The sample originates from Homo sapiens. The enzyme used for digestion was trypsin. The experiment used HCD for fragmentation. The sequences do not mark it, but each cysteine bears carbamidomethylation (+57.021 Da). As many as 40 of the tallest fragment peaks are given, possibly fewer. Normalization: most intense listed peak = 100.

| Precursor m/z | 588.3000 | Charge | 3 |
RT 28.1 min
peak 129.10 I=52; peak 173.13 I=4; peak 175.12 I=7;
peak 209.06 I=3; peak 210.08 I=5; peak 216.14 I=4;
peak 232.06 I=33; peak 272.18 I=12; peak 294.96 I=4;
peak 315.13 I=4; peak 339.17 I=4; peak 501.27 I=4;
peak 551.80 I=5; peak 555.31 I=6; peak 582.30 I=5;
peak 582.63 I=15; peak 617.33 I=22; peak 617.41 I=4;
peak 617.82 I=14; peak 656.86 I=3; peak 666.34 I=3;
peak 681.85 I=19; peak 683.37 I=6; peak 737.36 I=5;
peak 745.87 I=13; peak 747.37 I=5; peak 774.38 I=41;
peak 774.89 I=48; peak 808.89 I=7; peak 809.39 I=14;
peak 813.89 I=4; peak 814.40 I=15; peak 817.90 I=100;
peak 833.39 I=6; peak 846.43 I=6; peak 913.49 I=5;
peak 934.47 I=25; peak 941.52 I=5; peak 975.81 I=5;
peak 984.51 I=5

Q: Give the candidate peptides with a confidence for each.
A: KSGQEMTAVMQSGRPR (confidence 99%)

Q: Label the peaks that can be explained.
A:
y1: 175.12
b2: 216.14
y2: 272.18
internal-GQE: 315.13
y9^2: 501.27
y10^2: 551.80
y5-NH3: 555.31
prec-H2O^3: 582.30
prec-NH3^3: 582.63
y12^2: 681.85
y6-NH3: 683.37
b14-H2O^2: 737.36
y13^2: 745.87
y14^2: 774.38
y14^2 13C: 774.89
y15-H2O^2: 808.89
y15-NH3^2: 809.39
y15^2: 817.90
b8: 833.39
y8-NH3: 913.49
y9-NH3: 984.51

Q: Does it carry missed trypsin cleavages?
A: 1 found, after K1.

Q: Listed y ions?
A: y1, y2, y9, y10, y12, y13, y14 and y15.

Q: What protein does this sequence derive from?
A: Transmembrane and coiled-coil domains protein 1 (TMCC1, O94876), residues 140 to 155.